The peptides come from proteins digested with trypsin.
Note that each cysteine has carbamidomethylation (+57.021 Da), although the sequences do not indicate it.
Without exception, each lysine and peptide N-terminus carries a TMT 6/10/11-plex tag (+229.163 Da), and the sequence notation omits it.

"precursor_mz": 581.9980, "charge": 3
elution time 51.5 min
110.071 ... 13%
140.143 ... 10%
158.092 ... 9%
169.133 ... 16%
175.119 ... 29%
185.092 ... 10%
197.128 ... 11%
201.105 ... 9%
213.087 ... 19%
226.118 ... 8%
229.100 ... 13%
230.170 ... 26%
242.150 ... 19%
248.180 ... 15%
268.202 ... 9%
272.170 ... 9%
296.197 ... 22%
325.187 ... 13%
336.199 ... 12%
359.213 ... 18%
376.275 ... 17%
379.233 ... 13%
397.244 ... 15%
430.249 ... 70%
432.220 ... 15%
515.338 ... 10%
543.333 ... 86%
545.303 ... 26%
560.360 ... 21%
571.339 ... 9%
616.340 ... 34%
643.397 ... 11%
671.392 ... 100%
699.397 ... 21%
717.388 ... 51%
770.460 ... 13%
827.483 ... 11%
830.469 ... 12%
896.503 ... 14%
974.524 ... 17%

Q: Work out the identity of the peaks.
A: 175.119 y1 +R, 432.220 y3 +QE, 545.303 y4 +I, 616.340 y5 +A, 717.388 y6 +T, 830.469 y7 +L, 974.524 y9 +GS, 359.213 b1 +E, 430.249 b2 +A, 543.333 b3 +L, 671.392 b4 +Q, 770.460 b5 +V, 827.483 b6 +G, 158.092 y1-NH3, 896.503 b7-H2O, 515.338 a3, 643.397 a4, 242.150 int(LQ), 230.170 whole tag

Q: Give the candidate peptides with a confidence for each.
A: EALQVGSLTAIQER
Confidence: high
Next best: nothing close